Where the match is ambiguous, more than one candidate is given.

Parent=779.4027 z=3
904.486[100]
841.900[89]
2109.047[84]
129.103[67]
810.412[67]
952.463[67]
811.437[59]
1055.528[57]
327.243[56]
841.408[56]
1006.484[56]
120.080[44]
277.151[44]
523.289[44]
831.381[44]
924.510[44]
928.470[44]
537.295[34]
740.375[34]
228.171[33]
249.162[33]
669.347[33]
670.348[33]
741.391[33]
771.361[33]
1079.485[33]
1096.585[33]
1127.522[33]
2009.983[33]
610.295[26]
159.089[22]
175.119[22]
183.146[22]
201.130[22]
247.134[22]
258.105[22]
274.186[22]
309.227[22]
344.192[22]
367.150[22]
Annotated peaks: {"2109.05": "y18", "811.44": "y6", "327.24": "b3", "841.41": "y14++", "120.08": "immonium F", "924.51": "b9", "228.17": "b2", "1096.59": "b11", "2009.98": "y17", "159.09": "immonium W", "175.12": "y1", "274.19": "y2", "309.23": "b3-H2O"}
Assignment: VKVTNLPDGTAWQDFKDFVR
Posterior probability: 90%
Molecular formula: C107H162N28O31
Bonds covered: 8 of 19
Order taken from the database: V1-K2, T4-L6, P7-G9, T10-A11, W12-D14, F15-F18

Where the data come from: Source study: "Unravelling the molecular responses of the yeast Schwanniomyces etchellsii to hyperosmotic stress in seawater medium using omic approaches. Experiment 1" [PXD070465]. Experimental condition: organism: Schwanniomyces etchellsii; strain: CECT 11406; material: yeast cells. Digestion protease: trypsin. The mass spectrometer was TripleTOF 6600+.